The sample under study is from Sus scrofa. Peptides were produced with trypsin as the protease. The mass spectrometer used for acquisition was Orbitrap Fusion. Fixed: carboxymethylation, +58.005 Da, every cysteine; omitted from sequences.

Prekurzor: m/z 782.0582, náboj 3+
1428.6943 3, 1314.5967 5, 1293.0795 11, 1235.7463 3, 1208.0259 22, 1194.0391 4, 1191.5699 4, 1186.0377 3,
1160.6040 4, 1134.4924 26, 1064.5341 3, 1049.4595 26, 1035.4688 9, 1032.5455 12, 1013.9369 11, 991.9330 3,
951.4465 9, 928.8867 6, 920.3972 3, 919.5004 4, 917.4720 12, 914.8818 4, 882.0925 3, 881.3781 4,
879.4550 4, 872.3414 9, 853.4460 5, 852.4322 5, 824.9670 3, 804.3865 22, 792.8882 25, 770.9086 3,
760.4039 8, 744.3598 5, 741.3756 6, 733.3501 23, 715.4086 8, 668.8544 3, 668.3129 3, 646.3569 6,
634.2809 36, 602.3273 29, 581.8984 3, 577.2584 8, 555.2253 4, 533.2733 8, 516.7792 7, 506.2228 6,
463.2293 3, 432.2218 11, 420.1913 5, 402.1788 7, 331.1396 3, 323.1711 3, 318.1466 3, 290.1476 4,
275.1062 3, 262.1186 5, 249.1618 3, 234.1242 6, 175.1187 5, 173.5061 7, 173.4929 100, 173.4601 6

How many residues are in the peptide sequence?
The peptide has 22 residues.

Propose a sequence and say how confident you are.
NFSAIINPPQACILAVGASEDR
Estimated confidence: near certain

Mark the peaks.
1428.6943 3 [?], 1314.5967 5 [?], 1293.0795 11 [?], 1235.7463 3 [?], 1208.0259 22 [?], 1194.0391 4 [?], 1191.5699 4 [y11], 1186.0377 3 [?],
1160.6040 4 [?], 1134.4924 26 [?], 1064.5341 3 [?], 1049.4595 26 [?], 1035.4688 9 [?], 1032.5455 12 [?], 1013.9369 11 [?], 991.9330 3 [?],
951.4465 9 [?], 928.8867 6 [?], 920.3972 3 [?], 919.5004 4 [?], 917.4720 12 [y9], 914.8818 4 [?], 882.0925 3 [?], 881.3781 4 [?],
879.4550 4 [?], 872.3414 9 [?], 853.4460 5 [?], 852.4322 5 [?], 824.9670 3 [?], 804.3865 22 [y8], 792.8882 25 [y15^2], 770.9086 3 [?],
760.4039 8 [b7], 744.3598 5 [y14^2], 741.3756 6 [?], 733.3501 23 [y7], 715.4086 8 [?], 668.8544 3 [?], 668.3129 3 [int(PPQACI)], 646.3569 6 [b6],
634.2809 36 [y6], 602.3273 29 [?], 581.8984 3 [?], 577.2584 8 [y5], 555.2253 4 [int(PPQAC)], 533.2733 8 [b5], 516.7792 7 [?], 506.2228 6 [y4],
463.2293 3 [?], 432.2218 11 [?], 420.1913 5 [b4], 402.1788 7 [b4-H2O], 331.1396 3 [b3-H2O], 323.1711 3 [int(PPQ)], 318.1466 3 [?], 290.1476 4 [y2],
275.1062 3 [?], 262.1186 5 [b2], 249.1618 3 [?], 234.1242 6 [a2], 175.1187 5 [y1], 173.5061 7 [?], 173.4929 100 [?], 173.4601 6 [?]

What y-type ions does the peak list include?
y1, y2, y4, y5, y6, y7, y8, y9, y11, y14 and y15.

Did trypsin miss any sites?
The peptide contains none.

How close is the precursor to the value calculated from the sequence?
By calculation the m/z is 782.0582, which means an error of -0.1 ppm.